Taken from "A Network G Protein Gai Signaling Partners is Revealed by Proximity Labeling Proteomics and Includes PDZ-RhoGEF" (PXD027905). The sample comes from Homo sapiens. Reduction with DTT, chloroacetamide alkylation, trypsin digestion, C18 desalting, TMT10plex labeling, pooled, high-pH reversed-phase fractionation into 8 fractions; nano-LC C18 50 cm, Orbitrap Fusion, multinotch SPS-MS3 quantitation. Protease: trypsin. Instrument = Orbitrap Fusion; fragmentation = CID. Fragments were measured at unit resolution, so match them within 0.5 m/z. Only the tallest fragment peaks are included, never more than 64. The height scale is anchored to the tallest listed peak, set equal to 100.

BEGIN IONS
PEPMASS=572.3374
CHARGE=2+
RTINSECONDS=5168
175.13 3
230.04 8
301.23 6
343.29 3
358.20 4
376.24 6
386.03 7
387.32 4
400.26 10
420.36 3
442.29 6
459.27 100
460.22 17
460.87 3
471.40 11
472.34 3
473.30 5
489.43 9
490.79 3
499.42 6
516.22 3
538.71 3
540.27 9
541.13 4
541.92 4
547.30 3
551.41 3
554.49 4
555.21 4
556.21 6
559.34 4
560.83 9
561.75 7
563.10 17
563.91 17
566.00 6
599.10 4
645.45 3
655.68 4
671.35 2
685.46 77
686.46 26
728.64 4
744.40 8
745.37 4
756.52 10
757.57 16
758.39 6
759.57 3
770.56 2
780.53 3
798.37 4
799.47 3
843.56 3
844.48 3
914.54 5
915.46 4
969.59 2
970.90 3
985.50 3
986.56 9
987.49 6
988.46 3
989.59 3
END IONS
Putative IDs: {"[TMT6plex]-AVAVDLGNR": "high, 98%"}
Theoretical neutral mass: 1142.6611 Da
Error: -0.7 ppm
Matched intensity: 53%
Cleavages seen: 5 of 8
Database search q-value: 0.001
From protein: Polyribonucleotide nucleotidyltransferase 1, mitochondrial (PNPT1, Q8TCS8)
Residues: 46-54
Explained peaks:
y4	459.27
b5	685.46
b5 isotope	686.46
y4 isotope	460.22
b3	471.40
b2	400.26
y7	744.40
b1	301.23
y5-H2O	556.21
y4-NH3	442.29
y7 isotope	745.37
y1	175.13
b3 isotope	472.34
y8	843.56
b6-H2O	780.53
a6	770.56
b8	969.59